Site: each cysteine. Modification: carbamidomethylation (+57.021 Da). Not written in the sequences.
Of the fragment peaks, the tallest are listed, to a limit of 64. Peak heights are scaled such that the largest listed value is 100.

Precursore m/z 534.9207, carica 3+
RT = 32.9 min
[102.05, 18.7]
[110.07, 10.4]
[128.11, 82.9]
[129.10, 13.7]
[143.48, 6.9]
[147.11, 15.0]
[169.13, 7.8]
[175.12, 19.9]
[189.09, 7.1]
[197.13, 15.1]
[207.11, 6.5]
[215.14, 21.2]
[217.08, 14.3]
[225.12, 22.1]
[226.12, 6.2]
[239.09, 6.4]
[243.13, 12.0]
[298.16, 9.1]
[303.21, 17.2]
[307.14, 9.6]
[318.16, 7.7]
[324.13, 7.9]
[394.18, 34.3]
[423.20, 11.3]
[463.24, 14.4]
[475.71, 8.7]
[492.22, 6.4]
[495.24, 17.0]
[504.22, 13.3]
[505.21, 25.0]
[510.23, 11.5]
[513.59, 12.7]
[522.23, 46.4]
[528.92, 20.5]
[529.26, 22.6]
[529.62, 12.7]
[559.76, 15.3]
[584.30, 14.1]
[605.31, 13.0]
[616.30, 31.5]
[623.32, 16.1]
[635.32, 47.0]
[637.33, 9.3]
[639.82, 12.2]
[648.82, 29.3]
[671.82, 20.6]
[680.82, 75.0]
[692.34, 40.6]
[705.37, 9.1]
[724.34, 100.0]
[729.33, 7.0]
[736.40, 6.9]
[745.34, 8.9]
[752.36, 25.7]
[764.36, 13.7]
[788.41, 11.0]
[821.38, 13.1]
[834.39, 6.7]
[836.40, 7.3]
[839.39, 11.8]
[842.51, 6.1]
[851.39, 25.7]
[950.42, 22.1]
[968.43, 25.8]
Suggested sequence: GEHVSIESEIQSCK
ID confidence: 99%
Next best: none close
Chemical formula: C65H107N19O26S
Precursor error: +3.0 ppm
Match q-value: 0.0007
Order taken from the database: G1-H3
Peak assignments: 147.11 y1, 307.14 y2, 394.18 y3, 522.23 y4, 635.32 y5, 318.16 y5²⁺, 764.36 y6, 851.39 y7, 324.13 b3, 423.20 b4, 510.23 b5, 623.32 b6, 752.36 b7, 839.39 b8, 968.43 b9, 129.10 y1-H2O, 504.22 y4-H2O, 505.21 y4-NH3, 492.22 b5-H2O, 605.31 b6-H2O, 821.38 b8-H2O, 950.42 b9-H2O, 475.71 b9-H2O²⁺, 102.05 imm E, 110.07 imm H

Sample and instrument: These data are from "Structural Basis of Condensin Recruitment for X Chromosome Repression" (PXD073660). Sample origin: Caenorhabditis elegans. Experimental condition: treatment: BS3 cross-linking; dose: 0.5 mM BS3; extract: in-gel trypsin digest of cross-linked bands. Cleavage enzyme: trypsin. The instrument was Orbitrap Ascend.